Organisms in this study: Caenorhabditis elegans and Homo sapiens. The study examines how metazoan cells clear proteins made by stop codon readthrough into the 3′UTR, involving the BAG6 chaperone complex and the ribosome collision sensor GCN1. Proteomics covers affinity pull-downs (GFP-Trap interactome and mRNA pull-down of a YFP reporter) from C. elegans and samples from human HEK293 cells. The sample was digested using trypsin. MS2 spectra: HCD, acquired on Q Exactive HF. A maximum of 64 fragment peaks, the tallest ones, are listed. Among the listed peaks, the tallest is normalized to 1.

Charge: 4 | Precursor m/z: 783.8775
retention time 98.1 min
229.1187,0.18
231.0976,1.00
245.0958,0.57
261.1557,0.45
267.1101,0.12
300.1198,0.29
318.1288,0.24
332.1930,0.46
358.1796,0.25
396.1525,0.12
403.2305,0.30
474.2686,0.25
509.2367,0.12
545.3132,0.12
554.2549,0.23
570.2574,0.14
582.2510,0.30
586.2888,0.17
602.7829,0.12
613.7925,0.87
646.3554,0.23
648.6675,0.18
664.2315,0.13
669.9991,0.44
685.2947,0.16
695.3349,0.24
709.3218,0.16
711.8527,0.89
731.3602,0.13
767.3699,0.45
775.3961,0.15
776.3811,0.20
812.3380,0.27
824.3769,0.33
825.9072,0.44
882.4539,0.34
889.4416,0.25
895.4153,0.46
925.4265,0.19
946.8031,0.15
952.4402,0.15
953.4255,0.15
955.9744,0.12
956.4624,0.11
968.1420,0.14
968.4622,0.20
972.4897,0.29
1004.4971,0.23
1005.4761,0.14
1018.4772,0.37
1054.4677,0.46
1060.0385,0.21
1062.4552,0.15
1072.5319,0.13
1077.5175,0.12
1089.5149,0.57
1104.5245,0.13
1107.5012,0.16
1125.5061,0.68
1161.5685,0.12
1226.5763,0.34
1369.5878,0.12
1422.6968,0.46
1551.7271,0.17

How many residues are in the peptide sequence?
30 residues long.

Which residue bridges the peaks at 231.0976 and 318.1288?
The peaks are 87.0312 apart, matching serine (S) with residue mass 87.0320.

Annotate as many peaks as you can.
[(261.1557, "y3"), (332.1930, "y4"), (403.2305, "y5"), (474.2686, "y6"), (545.3132, "y7"), (646.3554, "y8"), (775.3961, "y9"), (889.4416, "y10"), (1018.4772, "y11"), (1089.5149, "y12"), (1226.5763, "y13"), (613.7925, "y13²⁺"), (1422.6968, "y15"), (711.8527, "y15²⁺"), (1551.7271, "y16"), (776.3811, "y16²⁺"), (825.9072, "y17²⁺"), (882.4539, "y18²⁺"), (955.9744, "y19²⁺"), (1004.4971, "y20²⁺"), (669.9991, "y20³⁺"), (1104.5245, "y22²⁺"), (968.1420, "y28³⁺"), (231.0976, "b2"), (318.1288, "b3"), (812.3380, "b7"), (925.4265, "b8"), (1054.4677, "b9"), (1125.5061, "b10"), (1369.5878, "b12"), (685.2947, "b12²⁺"), (767.3699, "y16-H2O²⁺"), (972.4897, "y20-CH4SO²⁺"), (1072.5319, "y22-CH4SO²⁺"), (300.1198, "b3-H2O"), (1107.5012, "b10-H2O"), (554.2549, "b10-H2O²⁺"), (602.7829, "b11-H2O²⁺"), (895.4153, "b16-H2O²⁺"), (229.1187, "internal-VE"), (245.0958, "internal-PM(+15.99)"), (267.1101, "internal-EH"), (358.1796, "internal-PM(+15.99)I"), (396.1525, "internal-EEH"), (509.2367, "internal-EEHI"), (586.2888, "internal-PM(+15.99)IVE")]

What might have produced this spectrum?
1. TESVEEHIEAPM(+15.99)IVEPVHAENETAAAAGGK - almost certain

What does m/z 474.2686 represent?
m/z 474.2686 corresponds to y6, i.e. the last 6 residues (AAAGGK), charge 1+.

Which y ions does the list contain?
y3, y4, y5, y6, y7, y8, y9, y10, y11, y12, y13, y15, y16, y17, y18, y19, y20, y22 and y28.

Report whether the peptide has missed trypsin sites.
No, none.

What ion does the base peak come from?
m/z 231.0976 is b2: the first 2 residues (TE), charge 1+.